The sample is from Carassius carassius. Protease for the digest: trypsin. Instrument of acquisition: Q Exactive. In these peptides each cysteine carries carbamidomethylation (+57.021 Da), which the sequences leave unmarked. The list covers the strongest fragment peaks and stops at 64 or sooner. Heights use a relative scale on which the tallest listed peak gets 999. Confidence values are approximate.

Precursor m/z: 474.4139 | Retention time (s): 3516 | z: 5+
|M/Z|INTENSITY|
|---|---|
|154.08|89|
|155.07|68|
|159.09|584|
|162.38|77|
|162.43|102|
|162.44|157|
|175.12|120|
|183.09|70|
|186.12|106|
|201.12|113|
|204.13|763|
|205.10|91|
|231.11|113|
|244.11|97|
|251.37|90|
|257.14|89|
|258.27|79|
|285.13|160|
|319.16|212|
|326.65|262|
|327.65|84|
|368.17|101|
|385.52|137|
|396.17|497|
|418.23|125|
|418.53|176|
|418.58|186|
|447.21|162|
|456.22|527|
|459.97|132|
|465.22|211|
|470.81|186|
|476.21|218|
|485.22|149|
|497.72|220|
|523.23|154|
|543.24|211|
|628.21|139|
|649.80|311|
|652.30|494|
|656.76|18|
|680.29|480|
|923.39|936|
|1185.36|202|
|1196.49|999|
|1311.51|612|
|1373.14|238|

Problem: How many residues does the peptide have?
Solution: Peptide length = 21 residues.

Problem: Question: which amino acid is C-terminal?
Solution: Lysine (K)

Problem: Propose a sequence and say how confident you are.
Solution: [-17.0265]-QFHFHWGASDDKGSEHTVDGK
ID confidence: high, 99%

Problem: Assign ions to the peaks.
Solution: 159.09 [W immonium] | 186.12 [y2-H2O] | 201.12 [int TV] | 204.13 [y2] | 231.11 [a2] | 244.11 [int WG] | 257.14 [int FH-CO] | 285.13 [int FH] | 319.16 [y3] | 368.17 [a3] | 396.17 [b3] | 418.23 [y4] | 456.22 [y9-H2O++] | 465.22 [y9++] | 470.81 [parent-H2O^5] | 497.72 [b8++] | 543.24 [b4] | 652.30 [a5] | 680.29 [b5] | 923.39 [b7] | 1196.49 [b10] | 1311.51 [b11]

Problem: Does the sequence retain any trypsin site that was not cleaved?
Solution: 1 left uncut: after K12.

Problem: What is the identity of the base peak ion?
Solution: The signal at m/z 1196.49 is annotated b10: the first 10 residues (QFHFHWGASD), charge 1+.

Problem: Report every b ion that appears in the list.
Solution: b3, b4, b5, b7, b8, b10 and b11.

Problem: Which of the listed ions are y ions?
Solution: y2, y3, y4 and y9.